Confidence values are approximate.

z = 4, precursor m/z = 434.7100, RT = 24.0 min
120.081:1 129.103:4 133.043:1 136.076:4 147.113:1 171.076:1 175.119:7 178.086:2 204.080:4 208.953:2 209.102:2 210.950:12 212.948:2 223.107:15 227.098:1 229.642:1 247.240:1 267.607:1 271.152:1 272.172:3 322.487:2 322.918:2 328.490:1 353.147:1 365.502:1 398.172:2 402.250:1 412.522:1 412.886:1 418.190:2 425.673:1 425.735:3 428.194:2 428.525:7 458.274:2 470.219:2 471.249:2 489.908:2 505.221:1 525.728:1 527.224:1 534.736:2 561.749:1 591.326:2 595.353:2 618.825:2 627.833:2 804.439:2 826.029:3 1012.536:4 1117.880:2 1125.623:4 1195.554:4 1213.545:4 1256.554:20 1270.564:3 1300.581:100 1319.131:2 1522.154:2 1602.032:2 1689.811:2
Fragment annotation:
immonium C(cam): 133.043
immonium Y: 136.076
y1: 175.119
a2: 223.107
y2-H2O: 271.152
y8++: 471.249
y5: 591.326
y11-H2O++: 618.825
y11++: 627.833
y7: 804.439
y9: 1012.536
y10: 1125.623
Best hit: SYC[Carbamidomethyl]AEIAHNVSSKNR (very high, 99%)
Mods: carbamidomethylation on C3
Precursor error: +0.1 ppm
Backbone bonds with an ion: 7 of 14
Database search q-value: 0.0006
Precursor neutral mass: 1734.811 Da
Residues the ladder does not order: S1-A4, N9-V10, S11-N14

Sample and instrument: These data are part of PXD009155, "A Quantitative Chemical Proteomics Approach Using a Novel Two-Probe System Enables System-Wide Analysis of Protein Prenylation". Species in the dataset: Homo sapiens and Mus musculus. The proteins underwent trypsin digestion. The instrument in this experiment was Q Exactive.